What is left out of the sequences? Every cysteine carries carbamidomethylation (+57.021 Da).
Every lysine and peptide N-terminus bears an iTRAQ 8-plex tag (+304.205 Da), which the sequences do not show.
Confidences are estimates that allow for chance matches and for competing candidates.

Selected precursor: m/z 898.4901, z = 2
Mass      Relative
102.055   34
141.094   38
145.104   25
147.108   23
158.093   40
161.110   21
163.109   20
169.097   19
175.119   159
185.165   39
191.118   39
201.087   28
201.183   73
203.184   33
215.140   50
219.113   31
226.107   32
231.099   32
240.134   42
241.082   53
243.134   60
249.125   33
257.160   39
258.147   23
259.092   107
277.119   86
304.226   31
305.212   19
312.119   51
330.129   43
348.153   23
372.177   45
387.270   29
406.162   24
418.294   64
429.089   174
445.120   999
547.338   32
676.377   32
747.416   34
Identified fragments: 175.119 (y1 +R); 387.270 (y3 +LV); 418.294 (b1 +I); 547.338 (b2 +E); 676.377 (b3 +E); 747.416 (b4 +A); 158.093 (y1-17); 257.160 (y2-17); 102.055 (E immonium); 305.212 (whole tag)
Match: IEEAVSAFEELVR [confident]
Precursor error: -0.8 ppm; Matched intensity: 17%; Backbone bonds with an ion: 6 of 12; Measured neutral mass: 1794.966 Da; Stretches of unproven order: V5-E10, L11-V12

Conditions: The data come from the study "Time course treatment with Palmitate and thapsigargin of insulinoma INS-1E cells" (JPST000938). Taxonomy: Rattus rattus. Rat INS-1E insulinoma cells were treated with palmitate or thapsigargin over a time course (0, 4, 16, 24 h) in biological duplicate, each set labelled with iTRAQ 8-plex. The study maps the beta-cell proteome response to lipotoxicity and ER stress. Recorded for this sample: material: INS-1E insulinoma cells; strain: INS-1E. For digestion, trypsin was used. Spectra from LTQ Orbitrap Velos, fragmentation method HCD.